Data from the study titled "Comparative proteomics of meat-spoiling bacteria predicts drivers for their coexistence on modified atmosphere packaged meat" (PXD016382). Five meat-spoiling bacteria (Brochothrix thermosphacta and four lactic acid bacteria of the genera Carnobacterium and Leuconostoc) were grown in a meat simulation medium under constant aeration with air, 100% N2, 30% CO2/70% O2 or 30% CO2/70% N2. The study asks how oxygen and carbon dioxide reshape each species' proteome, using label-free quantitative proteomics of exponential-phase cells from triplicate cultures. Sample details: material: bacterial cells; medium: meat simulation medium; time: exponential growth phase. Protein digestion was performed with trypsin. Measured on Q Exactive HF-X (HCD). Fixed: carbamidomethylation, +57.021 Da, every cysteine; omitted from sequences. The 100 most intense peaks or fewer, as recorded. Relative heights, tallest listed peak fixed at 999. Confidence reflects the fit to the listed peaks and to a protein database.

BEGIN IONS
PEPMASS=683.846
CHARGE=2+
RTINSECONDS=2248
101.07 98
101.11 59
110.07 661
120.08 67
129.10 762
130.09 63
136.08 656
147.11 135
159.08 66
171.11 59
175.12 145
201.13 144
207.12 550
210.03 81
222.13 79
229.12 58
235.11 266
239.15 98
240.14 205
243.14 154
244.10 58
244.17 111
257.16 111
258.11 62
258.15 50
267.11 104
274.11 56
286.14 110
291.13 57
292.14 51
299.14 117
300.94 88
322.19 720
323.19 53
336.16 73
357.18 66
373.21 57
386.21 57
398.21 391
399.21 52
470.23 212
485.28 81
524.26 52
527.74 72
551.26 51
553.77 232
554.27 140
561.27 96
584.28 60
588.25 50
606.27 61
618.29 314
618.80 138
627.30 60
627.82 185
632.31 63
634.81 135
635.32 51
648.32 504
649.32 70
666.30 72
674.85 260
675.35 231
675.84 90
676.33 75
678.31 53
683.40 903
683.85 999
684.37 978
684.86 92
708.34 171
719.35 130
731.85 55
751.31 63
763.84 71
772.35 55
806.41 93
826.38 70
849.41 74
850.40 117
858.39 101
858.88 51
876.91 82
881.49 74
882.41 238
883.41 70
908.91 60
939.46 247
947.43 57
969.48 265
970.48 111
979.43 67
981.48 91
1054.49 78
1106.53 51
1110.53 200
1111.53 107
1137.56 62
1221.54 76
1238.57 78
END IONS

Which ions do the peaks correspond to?
110.07 imm(H)
136.08 imm(Y)
398.21 y3
618.29 b10^2
969.48 b8
882.41 y7
553.77 b9^2
240.14 b2-NH3
1110.53 y9
243.14 y2-H2O
554.27 b9^2 M+1
618.80 b10^2 M+1
719.35 y6
257.16 b2
970.48 b8 M+1
1111.53 y9 M+1
239.15 b2-H2O
101.07 imm(Q)
561.27 y4
806.41 b7
981.48 y8
485.28 b4
1238.57 y10
1221.54 y10-NH3
883.41 y7 M+1
357.18 internal-QEV
632.31 y5
101.11 a1
386.21 b3
399.21 y3 M+1
1106.53 b9

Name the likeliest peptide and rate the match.
KQEVYSAYHEL
Assignment confidence: 0.99

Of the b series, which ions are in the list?
b2, b3, b4, b7, b8, b9 and b10.

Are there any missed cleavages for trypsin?
1 missed: after K1.

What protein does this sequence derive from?
Ribosomal RNA small subunit methyltransferase I (rsmI, A0AAW8R5R4, Carnobacterium divergens), residues 282 to 292.